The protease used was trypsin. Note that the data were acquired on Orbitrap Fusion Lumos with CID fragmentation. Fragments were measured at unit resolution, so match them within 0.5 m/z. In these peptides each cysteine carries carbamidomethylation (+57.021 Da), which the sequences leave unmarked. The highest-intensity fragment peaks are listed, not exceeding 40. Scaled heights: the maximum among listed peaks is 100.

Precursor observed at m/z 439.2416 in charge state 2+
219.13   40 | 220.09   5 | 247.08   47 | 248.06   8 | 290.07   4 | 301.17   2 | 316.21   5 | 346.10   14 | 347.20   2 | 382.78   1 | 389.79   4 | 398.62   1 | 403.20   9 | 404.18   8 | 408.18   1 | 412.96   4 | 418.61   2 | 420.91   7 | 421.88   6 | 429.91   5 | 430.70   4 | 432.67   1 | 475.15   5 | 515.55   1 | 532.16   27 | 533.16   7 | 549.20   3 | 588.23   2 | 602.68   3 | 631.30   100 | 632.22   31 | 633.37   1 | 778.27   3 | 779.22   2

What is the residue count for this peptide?
7 residues in total.

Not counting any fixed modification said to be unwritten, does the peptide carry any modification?
None to report.

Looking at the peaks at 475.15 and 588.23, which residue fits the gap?
Gap: 113.08 | Match: leucine or isoleucine (L/I) | Residue mass: 113.08

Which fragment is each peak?
y5 631.30
b2 247.08
a2 219.13
y5 isotope 632.22
y4 532.16
b3 346.10
y3 403.20
y4 isotope 533.16
b4 475.15
y5 2+ 316.21
y6 2+ 389.79
y2 290.07
y6 778.27
b5 588.23

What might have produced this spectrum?
VFVEIDR (high, 99%)

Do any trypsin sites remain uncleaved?
No site was missed.

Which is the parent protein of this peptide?
Uncharacterized protein (PIBRA_LOCUS324, A0A9P0SHD0, Pieris brassicae), residues 220 to 226; number of other genes with the same peptide: 1.